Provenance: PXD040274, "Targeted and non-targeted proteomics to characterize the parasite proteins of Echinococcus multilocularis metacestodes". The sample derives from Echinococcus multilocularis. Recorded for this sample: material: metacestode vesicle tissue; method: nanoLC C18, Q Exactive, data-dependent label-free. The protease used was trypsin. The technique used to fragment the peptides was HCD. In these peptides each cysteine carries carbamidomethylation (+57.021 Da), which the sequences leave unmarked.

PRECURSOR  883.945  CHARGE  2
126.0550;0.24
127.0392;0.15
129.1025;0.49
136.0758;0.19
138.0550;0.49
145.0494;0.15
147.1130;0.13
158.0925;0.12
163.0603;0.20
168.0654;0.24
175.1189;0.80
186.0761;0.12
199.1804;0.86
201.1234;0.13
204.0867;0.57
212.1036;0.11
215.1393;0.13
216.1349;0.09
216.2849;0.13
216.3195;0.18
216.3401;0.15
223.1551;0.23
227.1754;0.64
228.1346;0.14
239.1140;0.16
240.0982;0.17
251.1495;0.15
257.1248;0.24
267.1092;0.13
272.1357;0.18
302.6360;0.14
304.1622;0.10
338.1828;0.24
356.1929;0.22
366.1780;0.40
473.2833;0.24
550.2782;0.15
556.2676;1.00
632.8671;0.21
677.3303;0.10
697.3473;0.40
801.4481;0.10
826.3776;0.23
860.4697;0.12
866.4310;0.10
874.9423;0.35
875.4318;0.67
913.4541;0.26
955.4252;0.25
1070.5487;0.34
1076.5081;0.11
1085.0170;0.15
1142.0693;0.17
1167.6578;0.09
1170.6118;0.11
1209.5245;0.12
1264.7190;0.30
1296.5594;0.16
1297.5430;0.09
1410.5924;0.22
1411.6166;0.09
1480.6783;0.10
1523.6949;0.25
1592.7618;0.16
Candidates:
1) IILNSDREEFGGFNR [99%]
Formula: C77H119N23O25; Monoisotopic mass: 1765.8747 Da; Species: Echinococcus multilocularis; Precursor neutral mass: 1765.875 Da; Residues the ladder does not order: L3-D6, G11-N14
Fragment ions: 175.1189 is y1, 550.2782 is y5, 697.3473 is y6, 826.3776 is y7, 955.4252 is y8, 556.2676 is y9^2, 227.1754 is b2, 1070.5487 is b9, 1592.7618 is b14, 158.0925 is y1-17, 272.1357 is y2-17, 1209.5245 is y10-17, 1296.5594 is y11-17, 1410.5924 is y12-17, 1523.6949 is y13-17, 199.1804 is a2, 874.9423 is p-18^2, 875.4318 is p-17^2, 228.1346 is int. LN